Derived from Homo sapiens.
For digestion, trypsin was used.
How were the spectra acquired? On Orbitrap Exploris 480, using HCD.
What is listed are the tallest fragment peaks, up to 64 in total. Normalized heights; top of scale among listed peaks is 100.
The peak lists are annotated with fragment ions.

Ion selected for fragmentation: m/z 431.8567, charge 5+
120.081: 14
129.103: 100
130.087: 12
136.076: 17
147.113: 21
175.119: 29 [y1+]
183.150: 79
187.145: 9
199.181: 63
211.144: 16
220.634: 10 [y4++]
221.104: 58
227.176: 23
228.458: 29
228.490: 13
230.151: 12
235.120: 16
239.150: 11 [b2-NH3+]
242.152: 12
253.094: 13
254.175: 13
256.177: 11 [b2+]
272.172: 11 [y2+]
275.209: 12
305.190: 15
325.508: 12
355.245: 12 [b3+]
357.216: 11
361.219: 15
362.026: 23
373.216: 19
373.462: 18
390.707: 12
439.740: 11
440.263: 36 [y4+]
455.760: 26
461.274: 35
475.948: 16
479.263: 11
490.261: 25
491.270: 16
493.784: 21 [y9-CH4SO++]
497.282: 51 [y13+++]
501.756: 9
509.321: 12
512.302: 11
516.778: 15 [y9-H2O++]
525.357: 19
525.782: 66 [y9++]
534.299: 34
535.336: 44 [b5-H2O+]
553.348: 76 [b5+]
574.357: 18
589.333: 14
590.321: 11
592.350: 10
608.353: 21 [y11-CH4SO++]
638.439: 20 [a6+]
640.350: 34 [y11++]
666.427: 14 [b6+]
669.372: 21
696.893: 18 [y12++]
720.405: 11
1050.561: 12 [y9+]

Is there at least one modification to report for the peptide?
Yes. Modification list: oxidation on M14.

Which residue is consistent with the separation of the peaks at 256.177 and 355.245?
Subtraction gives 99.068, which matches the residue mass of valine (V) (99.068).

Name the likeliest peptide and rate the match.
  VRVPTIPITKPHTM[Oxidation]KPAPR	secure
Probable second peptide in the scan: LLHDLQIGEKK [z=3] - 147.113 -> y1+; 227.176 -> b2+; 275.209 -> y2+; 461.274 -> y4+; 479.263 -> b4+; 574.357 -> y5+; 592.350 -> b5+; 720.405 -> b6+